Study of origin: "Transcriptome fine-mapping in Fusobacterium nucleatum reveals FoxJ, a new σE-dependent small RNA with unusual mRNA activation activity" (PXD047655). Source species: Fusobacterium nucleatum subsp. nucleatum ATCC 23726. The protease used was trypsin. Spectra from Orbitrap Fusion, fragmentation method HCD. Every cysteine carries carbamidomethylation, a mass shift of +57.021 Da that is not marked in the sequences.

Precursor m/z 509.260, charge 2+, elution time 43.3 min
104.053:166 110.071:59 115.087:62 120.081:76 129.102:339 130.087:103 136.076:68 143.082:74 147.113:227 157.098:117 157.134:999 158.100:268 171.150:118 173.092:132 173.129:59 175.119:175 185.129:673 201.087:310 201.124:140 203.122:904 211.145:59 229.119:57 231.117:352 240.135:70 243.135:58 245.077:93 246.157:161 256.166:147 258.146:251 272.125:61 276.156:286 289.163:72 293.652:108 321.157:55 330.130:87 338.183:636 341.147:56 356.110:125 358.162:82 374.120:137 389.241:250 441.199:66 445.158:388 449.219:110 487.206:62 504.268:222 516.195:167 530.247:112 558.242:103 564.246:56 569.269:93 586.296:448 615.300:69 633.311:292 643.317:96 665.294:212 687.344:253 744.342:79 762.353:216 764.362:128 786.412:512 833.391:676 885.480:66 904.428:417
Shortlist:
- LAAEEDIEK (prob. 0.99)
Mods: none
Share of listed intensity explained: 47%
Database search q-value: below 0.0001
Observed mass: 1016.505 Da
Residues the ladder does not order: none
Identified fragments: 129.10 = y1-H2O, 130.09 = y1-NH3, 147.11 = y1, 157.13 = a2, 185.13 = b2, 256.17 = b3, 258.15 = y2-H2O, 272.13 = int AAE, 276.16 = y2, 330.13 = int AEE, 356.11 = int EED-H2O, 358.16 = int EDI, 374.12 = int EED, 389.24 = y3, 445.16 = int AEED, 487.21 = int EEDI, 504.27 = y4, 615.30 = y5-H2O, 633.31 = y5, 744.34 = y6-H2O, 762.35 = y6, 833.39 = y7, 904.43 = y8
Probably mixed in: MVVTPNEAR [z=2] - 175.12 = y1, 231.12 = b2, 246.16 = y2, 586.30 = y5, 687.34 = y6, 786.41 = y7, 885.48 = y8